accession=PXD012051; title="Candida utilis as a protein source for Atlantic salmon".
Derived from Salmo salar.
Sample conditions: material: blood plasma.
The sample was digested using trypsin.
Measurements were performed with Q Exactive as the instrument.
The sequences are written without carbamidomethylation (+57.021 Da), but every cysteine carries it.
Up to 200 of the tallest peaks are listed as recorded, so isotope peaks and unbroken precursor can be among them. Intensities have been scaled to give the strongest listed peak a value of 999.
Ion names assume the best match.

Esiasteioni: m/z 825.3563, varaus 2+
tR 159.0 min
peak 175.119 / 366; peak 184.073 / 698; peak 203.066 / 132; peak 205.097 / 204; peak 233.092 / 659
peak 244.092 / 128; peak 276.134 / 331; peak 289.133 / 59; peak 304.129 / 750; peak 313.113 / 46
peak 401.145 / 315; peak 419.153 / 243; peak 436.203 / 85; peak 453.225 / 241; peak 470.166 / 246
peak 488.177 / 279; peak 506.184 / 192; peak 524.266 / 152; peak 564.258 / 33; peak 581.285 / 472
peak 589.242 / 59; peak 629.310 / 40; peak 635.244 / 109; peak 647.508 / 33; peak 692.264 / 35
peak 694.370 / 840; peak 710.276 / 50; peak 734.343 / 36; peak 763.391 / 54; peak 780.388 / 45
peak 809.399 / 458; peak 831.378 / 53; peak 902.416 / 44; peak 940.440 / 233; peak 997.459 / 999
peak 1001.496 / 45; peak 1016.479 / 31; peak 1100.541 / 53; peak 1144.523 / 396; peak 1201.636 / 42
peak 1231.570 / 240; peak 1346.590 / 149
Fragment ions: 175.119 y_1 +R, 453.225 y_3 +FM, 524.266 y_4 +A, 581.285 y_5 +G, 694.370 y_6 +L, 809.399 y_7 +D, 940.440 y_8 +M, 997.459 y_9 +G, 1144.523 y_10 +F, 1231.570 y_11 +S, 1346.590 y_12 +D, 233.092 b_2 +[+27.9949]-FG, 304.129 b_3 +A, 419.153 b_4 +D, 506.184 b_5 +S, 710.276 b_7 +FG, 289.133 y_2-NH3, 436.203 y_3-NH3, 564.258 y_5-NH3, 401.145 b_4-H2O, 488.177 b_5-H2O, 635.244 b_6-H2O, 692.264 b_7-H2O, 205.097 a_2, 276.134 a_3, 203.066 int DS, 244.092 int GAD
Proposed peptides:
  [+27.9949]-FGADSFGMDLGAFMR, 85%
Chemical formula: C73H104N18O22S2
Calculated mass: 1648.7014 Da
Error: -2.0 ppm
Share of listed intensity explained: 84%
Bonds covered: 12 of 14
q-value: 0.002
Taxon: Salmo salar